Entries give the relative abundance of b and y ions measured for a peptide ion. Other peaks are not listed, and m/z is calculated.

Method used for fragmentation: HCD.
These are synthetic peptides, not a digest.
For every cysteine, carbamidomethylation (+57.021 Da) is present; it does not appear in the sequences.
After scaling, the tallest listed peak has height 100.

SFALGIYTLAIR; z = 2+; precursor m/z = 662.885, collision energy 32
175.119 <8> y(1)
235.108 <57> b(2)
288.203 <3> y(2)
306.145 <57> b(3)
359.240 <6> y(3)
419.229 <2> b(4)
472.324 <5> y(4)
476.250 <4> b(5)
573.372 <13> y(5)
589.334 <2> b(6)
736.435 <57> y(6)
849.519 <20> y(7)
906.541 <100> y(8)
1019.625 <32> y(9)
1090.662 <28> y(10)

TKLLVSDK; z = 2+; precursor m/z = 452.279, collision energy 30
147.113 <16> y(1)
230.150 <37> b(2)
262.140 <13> y(2)
343.234 <20> b(3)
349.172 <48> y(3)
401.755 <17> y(7)++
448.240 <35> y(4)
456.318 <6> b(4)
555.386 <4> b(5)
561.324 <47> y(5)
674.408 <100> y(6)
757.445 <3> b(7)
802.503 <4> y(7)

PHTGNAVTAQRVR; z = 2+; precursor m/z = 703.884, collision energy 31
175.119 <30> y(1)
235.119 <100> b(2)
274.187 <8> y(2)
336.167 <11> b(3)
430.288 <5> y(3)
507.231 <4> b(5)
536.305 <7> y(10)++
586.828 <29> y(11)++
616.828 <5> b(12)++
629.384 <4> y(5)
655.358 <54> y(12)++
677.337 <11> b(7)
730.432 <11> y(6)
829.500 <12> y(7)
900.537 <5> y(8)
1071.602 <21> y(10)
1133.581 <8> b(11)
1172.649 <30> y(11)
1232.649 <12> b(12)

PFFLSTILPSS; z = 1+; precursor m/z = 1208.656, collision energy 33
245.128 <63> b(2)
290.135 <11> y(3)
392.197 <100> b(3)
403.219 <3> y(4)
505.281 <56> b(4)
592.313 <14> b(5)
693.361 <8> b(6)
806.445 <2> b(7)

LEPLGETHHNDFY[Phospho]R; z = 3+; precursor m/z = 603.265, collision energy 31
175.119 <6> y(1)
243.134 <22> b(2)
466.177 <10> y(6)++
534.706 <5> y(7)++
565.217 <9> y(3)
585.230 <10> y(8)++
678.262 <89> y(10)++
680.244 <3> y(4)
734.804 <50> y(11)++
783.330 <100> y(12)++
794.287 <13> y(5)
931.346 <15> y(6)
1068.405 <3> y(7)

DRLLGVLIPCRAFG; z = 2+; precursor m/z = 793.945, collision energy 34
223.108 <5> y(2)
272.135 <10> b(2)
385.219 <3> b(3)
450.246 <3> y(4)
498.303 <3> b(4)
555.325 <2> b(5)
610.277 <1> y(5)
647.377 <14> b(11)++
654.393 <4> b(6)
682.895 <5> b(12)++
707.329 <24> y(6)
736.432 <100> y(13)++
756.429 <5> b(13)++
767.477 <12> b(7)
820.413 <9> y(7)
880.561 <29> b(8)
933.497 <14> y(8)
1032.566 <3> y(9)
1089.587 <16> y(10)
1137.645 <1> b(10)
1202.671 <9> y(11)
1315.755 <8> y(12)

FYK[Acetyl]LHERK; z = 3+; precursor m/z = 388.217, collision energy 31
147.113 <5> y(1)
285.161 <24> y(4)++
303.214 <22> y(2)
311.139 <2> b(2)
341.703 <16> y(5)++
426.756 <93> y(6)++
432.257 <31> y(3)
481.245 <3> b(3)
508.288 <100> y(7)++
569.315 <82> y(4)
682.399 <92> y(5)
852.505 <13> y(6)

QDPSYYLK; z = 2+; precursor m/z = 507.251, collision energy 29
147.113 <25> y(1)
244.093 <25> b(2)
260.197 <16> y(2)
385.708 <99> y(6)++
423.260 <23> y(3)
443.221 <2> y(7)++
586.324 <17> y(4)
673.356 <31> y(5)
770.408 <100> y(6)
867.388 <2> b(7)
885.435 <9> y(7)

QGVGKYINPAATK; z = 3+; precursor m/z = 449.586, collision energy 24
147.113 <8> y(1)
186.087 <2> b(2)
244.147 <40> y(5)++
248.160 <6> y(2)
285.156 <3> b(3)
301.169 <5> y(6)++
319.198 <15> y(3)
390.235 <12> y(4)
470.272 <1> b(5)
487.287 <100> y(5)
503.290 <6> y(9)++
514.780 <1> b(10)++
531.801 <33> y(10)++
581.335 <11> y(11)++
601.330 <36> y(6)
609.846 <21> y(12)++
714.414 <10> y(7)
746.420 <4> b(7)
877.478 <9> y(8)

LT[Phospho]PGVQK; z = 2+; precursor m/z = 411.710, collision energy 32
147.113 <14> y(1)
264.661 <21> y(5)++
275.171 <23> y(2)
295.105 <16> b(2)
374.240 <11> y(3)
431.261 <35> y(4)
528.314 <100> y(5)
709.328 <2> y(6)

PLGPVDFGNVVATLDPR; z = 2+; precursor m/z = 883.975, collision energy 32
175.119 <3> y(1)
211.144 <3> b(2)
268.166 <5> b(3)
272.172 <100> y(2)
387.199 <1> y(3)
464.287 <4> b(5)
579.314 <4> b(6)
601.330 <2> y(5)
672.367 <3> y(6)
750.396 <1> y(14)++
771.436 <4> y(7)
778.907 <2> y(15)++
870.504 <1> y(8)
996.515 <1> b(10)
1041.569 <4> y(10)
1095.583 <1> b(11)
1188.637 <3> y(11)
1303.664 <3> y(12)
1495.779 <4> b(15)
1556.807 <1> y(15)

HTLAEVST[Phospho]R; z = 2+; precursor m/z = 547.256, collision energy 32
175.119 <19> y(1)
239.114 <100> b(2)
352.198 <9> b(3)
423.235 <8> b(4)
542.233 <4> y(4)
552.278 <6> b(5)
651.346 <9> b(6)
738.378 <8> b(7)
742.313 <8> y(6)
855.397 <26> y(7)
956.445 <16> y(8)